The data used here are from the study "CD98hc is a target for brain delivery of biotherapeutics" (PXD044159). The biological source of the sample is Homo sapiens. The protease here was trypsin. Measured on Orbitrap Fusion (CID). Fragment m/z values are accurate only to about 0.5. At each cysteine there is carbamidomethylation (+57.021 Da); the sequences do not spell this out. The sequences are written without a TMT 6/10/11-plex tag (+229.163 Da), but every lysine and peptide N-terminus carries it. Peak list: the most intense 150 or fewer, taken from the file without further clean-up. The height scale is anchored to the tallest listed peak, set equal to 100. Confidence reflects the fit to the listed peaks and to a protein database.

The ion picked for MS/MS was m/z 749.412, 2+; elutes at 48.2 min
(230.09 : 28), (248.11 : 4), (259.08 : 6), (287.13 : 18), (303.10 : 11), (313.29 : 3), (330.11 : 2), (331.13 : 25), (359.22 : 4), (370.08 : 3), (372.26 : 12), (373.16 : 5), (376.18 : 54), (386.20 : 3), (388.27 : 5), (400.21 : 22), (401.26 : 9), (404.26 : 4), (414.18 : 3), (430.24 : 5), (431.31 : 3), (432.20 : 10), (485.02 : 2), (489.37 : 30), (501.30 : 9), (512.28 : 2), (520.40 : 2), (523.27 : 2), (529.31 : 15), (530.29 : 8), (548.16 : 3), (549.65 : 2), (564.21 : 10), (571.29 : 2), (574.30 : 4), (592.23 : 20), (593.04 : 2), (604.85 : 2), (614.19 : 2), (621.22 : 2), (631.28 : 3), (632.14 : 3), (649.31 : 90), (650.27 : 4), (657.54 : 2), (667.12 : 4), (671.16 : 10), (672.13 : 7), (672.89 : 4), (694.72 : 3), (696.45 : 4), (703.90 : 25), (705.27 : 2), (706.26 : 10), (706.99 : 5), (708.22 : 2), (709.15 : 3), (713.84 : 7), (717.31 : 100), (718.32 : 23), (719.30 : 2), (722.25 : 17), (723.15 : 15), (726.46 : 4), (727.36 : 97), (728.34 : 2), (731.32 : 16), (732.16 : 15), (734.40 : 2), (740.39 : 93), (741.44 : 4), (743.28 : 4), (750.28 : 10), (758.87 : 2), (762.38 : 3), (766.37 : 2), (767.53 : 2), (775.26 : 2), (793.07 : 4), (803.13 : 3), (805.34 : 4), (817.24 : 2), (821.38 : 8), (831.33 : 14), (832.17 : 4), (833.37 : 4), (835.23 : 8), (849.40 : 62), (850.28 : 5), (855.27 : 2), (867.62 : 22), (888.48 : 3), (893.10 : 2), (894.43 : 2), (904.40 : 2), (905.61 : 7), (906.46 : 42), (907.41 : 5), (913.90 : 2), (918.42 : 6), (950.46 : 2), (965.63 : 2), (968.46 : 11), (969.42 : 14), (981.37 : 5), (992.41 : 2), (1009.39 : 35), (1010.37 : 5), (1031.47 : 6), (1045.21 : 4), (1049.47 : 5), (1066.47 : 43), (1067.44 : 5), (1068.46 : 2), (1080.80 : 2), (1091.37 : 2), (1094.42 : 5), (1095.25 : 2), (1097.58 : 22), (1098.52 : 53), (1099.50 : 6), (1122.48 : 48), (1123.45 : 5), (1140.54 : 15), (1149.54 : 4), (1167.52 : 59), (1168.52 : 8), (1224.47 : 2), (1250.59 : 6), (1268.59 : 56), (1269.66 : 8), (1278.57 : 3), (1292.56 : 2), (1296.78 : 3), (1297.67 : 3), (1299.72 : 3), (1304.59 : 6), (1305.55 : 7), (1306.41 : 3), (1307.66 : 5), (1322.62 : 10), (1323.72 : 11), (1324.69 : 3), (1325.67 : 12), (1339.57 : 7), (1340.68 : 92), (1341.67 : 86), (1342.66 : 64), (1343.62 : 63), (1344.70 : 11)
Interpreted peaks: 376.18 is y1+ +K, 489.37 is y2+ +L, 649.31 is y3+ +C, 849.40 is y5+ +TV, 906.46 is y6+ +G, 1066.47 is y7+ +C, 1167.52 is y8+ +T, 331.13 is b1+ +T, 432.20 is b2+ +T, 592.23 is b3+ +C, 1009.39 is b7+, 1122.48 is b8+ +L, 359.22 is y1-NH3+, 731.32 is y4-NH3+, 888.48 is y6-H2O+, 1049.47 is y7-NH3+, 1149.54 is y8-H2O+, 414.18 is b2-H2O+, 574.30 is b3-H2O+, 831.33 is b6-H2O+, 303.10 is a1+, 404.26 is a2+, 564.21 is a3+, 722.25 is a5+, 821.38 is a6+, 981.37 is a7+, 740.39 is p-H2O++, 593.04 is b3+ 13C, 650.27 is y3+ 13C, 832.17 is b6-H2O+ 13C, 850.28 is y5+ 13C, 907.41 is y6+ 13C, 1010.37 is b7+ 13C, 1067.44 is y7+ 13C, 1123.45 is b8+ 13C, 1168.52 is y8+ 13C
Sequences that fit:
- TTCGTVCLK, almost certain
Modifications: only the fixed ones | Calculated monoisotopic mass: 1496.8097 Da | Explained intensity: 38% | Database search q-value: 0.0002 | Protein match: CD151 antigen (CD151, P48509) | Position in protein: 9-17